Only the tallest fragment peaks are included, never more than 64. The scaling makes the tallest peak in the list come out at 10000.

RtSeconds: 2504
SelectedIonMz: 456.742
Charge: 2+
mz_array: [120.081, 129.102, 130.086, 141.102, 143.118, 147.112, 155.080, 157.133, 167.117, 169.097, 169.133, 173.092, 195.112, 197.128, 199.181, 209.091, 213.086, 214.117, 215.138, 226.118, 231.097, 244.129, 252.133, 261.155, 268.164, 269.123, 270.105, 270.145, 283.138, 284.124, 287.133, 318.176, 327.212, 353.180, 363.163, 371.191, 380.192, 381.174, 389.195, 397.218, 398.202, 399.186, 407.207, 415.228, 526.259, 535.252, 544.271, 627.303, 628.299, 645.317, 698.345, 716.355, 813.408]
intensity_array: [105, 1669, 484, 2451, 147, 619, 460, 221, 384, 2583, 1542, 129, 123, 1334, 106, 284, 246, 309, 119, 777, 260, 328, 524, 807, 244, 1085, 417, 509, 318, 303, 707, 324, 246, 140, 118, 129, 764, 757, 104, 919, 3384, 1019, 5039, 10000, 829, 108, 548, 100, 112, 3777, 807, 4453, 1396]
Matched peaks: {"y4": 415.228, "y8++": 407.207, "y7": 716.355, "y6": 645.317, "y4-NH3": 398.202, "internal PA": 169.097, "internal PA-CO": 141.102, "y1-H2O": 129.102, "a2": 169.133, "y8": 813.408, "b2": 197.128, "internal PGN": 269.123, "internal PATE": 399.186, "y4-H2O": 397.218, "y5-H2O": 526.259, "y2": 261.155, "y7-H2O": 698.345, "y1": 147.112, "y5": 544.271, "internal PAT-H2O": 252.133, "internal PAT": 270.145, "y1-NH3": 130.086, "internal PG": 155.080, "y2-NH3": 244.129, "y3": 318.176, "internal EPG": 284.124, "internal TE": 231.097, "internal TE-H2O": 213.086, "b3": 268.164, "internal AT": 173.092, "y6-H2O": 627.303}
ID: VPATEPGNK
Reliability: 0.99
Elemental formula: C39H65N11O14
Intensity explained: 88%
Bond coverage: 8 of 8
Order not fixed by the main ion series: none

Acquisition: Sampled organism(s): Homo sapiens. Fragmentation technique: HCD.